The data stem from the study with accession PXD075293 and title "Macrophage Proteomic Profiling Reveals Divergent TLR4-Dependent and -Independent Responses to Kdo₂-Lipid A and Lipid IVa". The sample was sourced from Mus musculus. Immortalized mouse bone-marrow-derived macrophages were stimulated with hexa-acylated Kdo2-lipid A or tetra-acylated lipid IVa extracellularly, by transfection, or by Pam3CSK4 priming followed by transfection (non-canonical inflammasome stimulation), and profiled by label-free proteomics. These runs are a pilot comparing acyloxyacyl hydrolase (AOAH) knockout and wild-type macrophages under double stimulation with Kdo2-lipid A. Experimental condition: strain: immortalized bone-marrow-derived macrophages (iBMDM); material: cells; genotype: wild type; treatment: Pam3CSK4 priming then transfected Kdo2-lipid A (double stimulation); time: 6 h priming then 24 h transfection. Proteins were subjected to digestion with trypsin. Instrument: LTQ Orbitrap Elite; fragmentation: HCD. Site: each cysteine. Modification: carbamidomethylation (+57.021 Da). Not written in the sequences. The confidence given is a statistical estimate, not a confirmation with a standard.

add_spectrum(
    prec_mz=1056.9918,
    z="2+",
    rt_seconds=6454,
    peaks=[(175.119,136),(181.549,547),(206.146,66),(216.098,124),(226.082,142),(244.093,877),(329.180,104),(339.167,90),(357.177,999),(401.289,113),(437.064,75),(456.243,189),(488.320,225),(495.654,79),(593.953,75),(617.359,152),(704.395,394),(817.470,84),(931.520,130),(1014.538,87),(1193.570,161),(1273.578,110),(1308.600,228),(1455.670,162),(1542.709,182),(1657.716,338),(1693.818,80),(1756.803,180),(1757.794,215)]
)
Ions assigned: y1 (175.12); y3 (401.29); y4 (488.32); y5 (617.36); y6 (704.40); y7 (817.47); y8 (931.52); y10 (1193.57); y11 (1308.60); y12 (1455.67); y13 (1542.71); y14 (1657.72); y15 (1756.80); b2 (244.09); b3 (357.18); b4 (456.24); b2-18 (226.08); b3-18 (339.17); a2 (216.10); a3 (329.18); y15 M+1 (1757.79)
Call: NEIVDSFDDM(+15.99)NLSESLLR (99%)
Molecular formula: C88H141N23O35S
Theoretical neutral mass: 2111.9681 Da
Precursor error: +0.4 ppm
Share of listed intensity explained: 82%
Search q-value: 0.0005
From protein: Eukaryotic initiation factor 4A-I (Eif4a1, P60843)
Position in protein: 28-45
Precursor neutral mass: 2111.969 Da
Peptide ends: one end was not made by the enzyme
Residues the ladder does not order: N1-E2, D9-M10